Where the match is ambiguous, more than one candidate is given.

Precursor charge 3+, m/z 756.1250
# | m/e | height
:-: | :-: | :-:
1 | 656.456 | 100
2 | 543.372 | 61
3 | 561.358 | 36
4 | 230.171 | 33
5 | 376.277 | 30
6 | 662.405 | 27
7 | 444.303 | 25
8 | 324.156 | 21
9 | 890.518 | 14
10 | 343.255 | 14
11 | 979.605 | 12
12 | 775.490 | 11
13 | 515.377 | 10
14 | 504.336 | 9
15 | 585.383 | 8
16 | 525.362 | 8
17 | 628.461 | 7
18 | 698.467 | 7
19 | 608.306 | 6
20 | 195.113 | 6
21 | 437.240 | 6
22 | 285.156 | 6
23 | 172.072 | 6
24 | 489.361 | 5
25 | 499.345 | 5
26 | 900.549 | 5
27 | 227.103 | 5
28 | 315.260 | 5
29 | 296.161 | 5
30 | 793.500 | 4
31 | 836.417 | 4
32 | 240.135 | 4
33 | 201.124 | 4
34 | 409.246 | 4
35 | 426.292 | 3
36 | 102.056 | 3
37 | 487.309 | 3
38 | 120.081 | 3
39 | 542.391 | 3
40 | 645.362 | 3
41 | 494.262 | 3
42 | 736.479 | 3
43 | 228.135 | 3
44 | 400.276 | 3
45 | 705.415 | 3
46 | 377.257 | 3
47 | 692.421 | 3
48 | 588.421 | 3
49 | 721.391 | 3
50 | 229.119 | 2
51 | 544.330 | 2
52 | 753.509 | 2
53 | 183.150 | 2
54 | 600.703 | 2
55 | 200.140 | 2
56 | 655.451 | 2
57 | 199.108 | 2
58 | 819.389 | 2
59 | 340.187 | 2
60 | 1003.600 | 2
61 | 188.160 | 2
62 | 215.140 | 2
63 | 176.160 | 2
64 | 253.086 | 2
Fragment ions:
102.056  imm(E)
172.072  int(GN)
195.113  int(PP)
199.108  int(PE-CO)
200.140  int(NL-CO)
201.124  int(TV)
215.140  int(LT)
227.103  int(PE)
228.135  int(NL)
229.119  int(LD)
230.171  intact tag
285.156  int(LGN)
315.260  a1
324.156  int(PPE)
340.187  int(PEL)
343.255  b1
376.277  y1
426.292  b2-H2O
437.240  int(LPPE)
444.303  b2
487.309  y2-NH3
494.262  int(PPELG)
504.336  y2
515.377  a3
525.362  b3-H2O
543.372  b3
544.330  y3-NH3
561.358  y3
608.306  int(PPELGN)
628.461  a4
656.456  b4
662.405  y4
753.509  b5
775.490  y5
890.518  y6
979.605  b7
1003.600  y7
Best candidate: (tmt)-LTVLPPELGNLDLTGQK(tmt)
Confidence: 99%
Monoisotopic mass: 2265.3350 Da | Share of listed intensity explained: 84% | Bond coverage: 13 of 16 | Protein's organism: Mus musculus | Neutral mass: 2265.353 Da

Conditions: This one is from Mus musculus. The sample: material: skeletal muscle. The sample was digested using trypsin. MS used: Q Exactive HF.